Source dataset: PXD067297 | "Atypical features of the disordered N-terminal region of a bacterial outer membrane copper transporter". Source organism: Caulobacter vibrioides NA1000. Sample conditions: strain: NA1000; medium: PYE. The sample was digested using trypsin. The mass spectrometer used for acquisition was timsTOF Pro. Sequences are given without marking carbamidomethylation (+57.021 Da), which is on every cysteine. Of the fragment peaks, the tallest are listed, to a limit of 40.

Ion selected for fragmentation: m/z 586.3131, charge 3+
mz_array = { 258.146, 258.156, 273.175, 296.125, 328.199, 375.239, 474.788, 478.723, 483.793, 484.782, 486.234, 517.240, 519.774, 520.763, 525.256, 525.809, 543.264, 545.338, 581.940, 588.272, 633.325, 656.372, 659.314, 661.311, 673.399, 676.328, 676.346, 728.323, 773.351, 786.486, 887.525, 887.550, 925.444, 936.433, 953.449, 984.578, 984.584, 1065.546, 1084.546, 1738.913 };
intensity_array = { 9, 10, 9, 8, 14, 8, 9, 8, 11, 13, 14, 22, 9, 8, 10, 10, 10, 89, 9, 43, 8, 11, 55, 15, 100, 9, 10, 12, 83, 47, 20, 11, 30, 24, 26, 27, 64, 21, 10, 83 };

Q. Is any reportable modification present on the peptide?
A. No modifications to list.

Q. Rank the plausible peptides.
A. {"RTGSDAANPTIQGLSLR": "firm, 99%"}

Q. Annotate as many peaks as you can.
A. 258.146 (GLS internal); 258.156 (b2); 273.175 (y5++); 328.199 (y6-H2O++); 375.239 (y3); 483.793 (y9-H2O++); 486.234 (b10++); 517.240 (b5); 545.338 (y5); 588.272 (b6); 656.372 (y6-NH3); 659.314 (b7); 673.399 (y6); 773.351 (b8); 786.486 (y7); 887.525 (y8); 953.449 (b10-H2O); 984.584 (y9); 1084.546 (b11)

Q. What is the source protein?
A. Iron-regulated outer membrane virulence protein (CCNA_01196, A0A0H3C8V7), residues 60 to 76.

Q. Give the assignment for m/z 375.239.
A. The ion observed at m/z 375.239 is y3. It represents the last 3 residues (SLR), charge 1+.

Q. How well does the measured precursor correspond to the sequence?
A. The calculated m/z comes out at 586.3149, for an error of -3.0 ppm.

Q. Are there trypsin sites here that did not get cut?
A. 1 found, after R1.